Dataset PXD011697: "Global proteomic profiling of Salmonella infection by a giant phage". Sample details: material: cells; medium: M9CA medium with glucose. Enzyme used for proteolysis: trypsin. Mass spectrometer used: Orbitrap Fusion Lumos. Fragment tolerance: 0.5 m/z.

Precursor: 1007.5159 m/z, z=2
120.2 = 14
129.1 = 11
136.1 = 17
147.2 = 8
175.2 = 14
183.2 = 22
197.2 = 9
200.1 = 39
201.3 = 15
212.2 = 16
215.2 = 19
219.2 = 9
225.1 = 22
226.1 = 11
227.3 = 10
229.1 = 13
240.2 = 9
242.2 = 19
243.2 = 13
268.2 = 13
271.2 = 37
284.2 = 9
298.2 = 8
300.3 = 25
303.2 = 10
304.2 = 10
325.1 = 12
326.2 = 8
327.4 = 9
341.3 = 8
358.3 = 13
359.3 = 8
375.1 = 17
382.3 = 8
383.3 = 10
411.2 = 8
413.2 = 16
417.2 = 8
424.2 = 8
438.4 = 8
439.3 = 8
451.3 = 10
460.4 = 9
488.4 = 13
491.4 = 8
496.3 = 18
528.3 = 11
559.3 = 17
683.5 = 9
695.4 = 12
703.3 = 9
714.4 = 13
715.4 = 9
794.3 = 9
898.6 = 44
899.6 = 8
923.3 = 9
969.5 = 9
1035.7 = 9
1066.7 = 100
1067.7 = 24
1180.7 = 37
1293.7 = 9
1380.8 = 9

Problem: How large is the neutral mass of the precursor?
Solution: M = (m/z − 1.00728) × 2 = 2013.017 Da.

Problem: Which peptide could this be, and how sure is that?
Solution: AQAFTDSLNPAPLEALAER
Reliability: 99%

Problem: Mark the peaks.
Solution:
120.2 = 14 imm F
129.1 = 11 unknown
136.1 = 17 unknown
147.2 = 8 unknown
175.2 = 14 y1
183.2 = 22 b2-NH3
197.2 = 9 unknown
200.1 = 39 b2
201.3 = 15 unknown
212.2 = 16 unknown
215.2 = 19 unknown
219.2 = 9 unknown
225.1 = 22 unknown
226.1 = 11 unknown
227.3 = 10 unknown
229.1 = 13 unknown
240.2 = 9 unknown
242.2 = 19 unknown
243.2 = 13 unknown
268.2 = 13 unknown
271.2 = 37 b3
284.2 = 9 unknown
298.2 = 8 unknown
300.3 = 25 unknown
303.2 = 10 unknown
304.2 = 10 y2
325.1 = 12 unknown
326.2 = 8 unknown
327.4 = 9 unknown
341.3 = 8 unknown
358.3 = 13 y3-NH3
359.3 = 8 unknown
375.1 = 17 y3
382.3 = 8 unknown
383.3 = 10 unknown
411.2 = 8 unknown
413.2 = 16 unknown
417.2 = 8 unknown
424.2 = 8 unknown
438.4 = 8 unknown
439.3 = 8 unknown
451.3 = 10 unknown
460.4 = 9 unknown
488.4 = 13 y4
491.4 = 8 unknown
496.3 = 18 unknown
528.3 = 11 unknown
559.3 = 17 y5
683.5 = 9 unknown
695.4 = 12 unknown
703.3 = 9 b7-H2O
714.4 = 13 unknown
715.4 = 9 unknown
794.3 = 9 unknown
898.6 = 44 y8
899.6 = 8 y8 iso1
923.3 = 9 unknown
969.5 = 9 y9
1035.7 = 9 unknown
1066.7 = 100 y10
1067.7 = 24 y10 iso1
1180.7 = 37 y11
1293.7 = 9 y12
1380.8 = 9 y13

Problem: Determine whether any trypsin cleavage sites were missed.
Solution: None.

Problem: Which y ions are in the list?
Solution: y1, y2, y3, y4, y5, y8, y9, y10, y11, y12 and y13.

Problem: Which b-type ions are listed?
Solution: b2 and b3.

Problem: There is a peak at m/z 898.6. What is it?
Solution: m/z 898.6, ion y8, the last 8 residues (PLEALAER), charge 1+.